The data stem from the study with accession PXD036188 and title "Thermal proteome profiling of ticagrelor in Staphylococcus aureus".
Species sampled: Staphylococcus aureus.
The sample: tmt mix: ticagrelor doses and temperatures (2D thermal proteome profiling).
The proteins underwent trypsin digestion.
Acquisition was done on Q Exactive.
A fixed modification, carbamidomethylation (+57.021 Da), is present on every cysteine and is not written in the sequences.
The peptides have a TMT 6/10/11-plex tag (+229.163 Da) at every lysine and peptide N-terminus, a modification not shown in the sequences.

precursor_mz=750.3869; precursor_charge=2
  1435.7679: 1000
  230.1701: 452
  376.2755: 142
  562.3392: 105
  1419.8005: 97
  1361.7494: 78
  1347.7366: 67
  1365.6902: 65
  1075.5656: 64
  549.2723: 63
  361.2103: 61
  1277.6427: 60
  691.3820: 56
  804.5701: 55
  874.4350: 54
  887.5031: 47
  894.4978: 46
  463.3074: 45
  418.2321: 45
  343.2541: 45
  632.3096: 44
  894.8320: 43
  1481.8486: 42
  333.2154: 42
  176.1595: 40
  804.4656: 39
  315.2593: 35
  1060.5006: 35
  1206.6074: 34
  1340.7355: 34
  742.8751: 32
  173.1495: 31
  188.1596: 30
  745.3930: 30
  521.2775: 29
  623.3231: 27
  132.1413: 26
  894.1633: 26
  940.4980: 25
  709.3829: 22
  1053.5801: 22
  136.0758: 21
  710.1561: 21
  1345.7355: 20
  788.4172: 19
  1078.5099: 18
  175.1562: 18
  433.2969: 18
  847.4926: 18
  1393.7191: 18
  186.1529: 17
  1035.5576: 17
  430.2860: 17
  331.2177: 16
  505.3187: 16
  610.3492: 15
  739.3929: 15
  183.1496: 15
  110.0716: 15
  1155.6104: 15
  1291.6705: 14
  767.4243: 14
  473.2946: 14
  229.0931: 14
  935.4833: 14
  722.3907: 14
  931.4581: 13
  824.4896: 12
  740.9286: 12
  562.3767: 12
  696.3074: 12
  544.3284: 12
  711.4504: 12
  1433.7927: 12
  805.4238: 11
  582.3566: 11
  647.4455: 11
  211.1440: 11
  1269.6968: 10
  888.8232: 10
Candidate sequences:
  MGMM[+15.9949]LEGEK	98%
Formula: C57[13C]8H112N12[15N]2O19S3
Error: -0.5 ppm
Matched intensity: 35%
Bonds covered: 8 of 8
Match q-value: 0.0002
Residues the ladder does not order: none
Matched peaks: 230.1701 is intact tag, 333.2154 is a1, 361.2103 is b1, 376.2755 is y1, 418.2321 is b2, 505.3187 is y2, 521.2775 is a3, 544.3284 is y3-H2O, 549.2723 is b3, 562.3392 is y3, 632.3096 is b4-CH4SO, 691.3820 is y4, 696.3074 is b4, 745.3930 is b5-CH4SO, 804.4656 is y5, 874.4350 is b6-CH4SO, 887.5031 is y6-CH4SO, 931.4581 is b7-CH4SO, 1060.5006 is b8-CH4SO, 1075.5656 is y8-CH4SO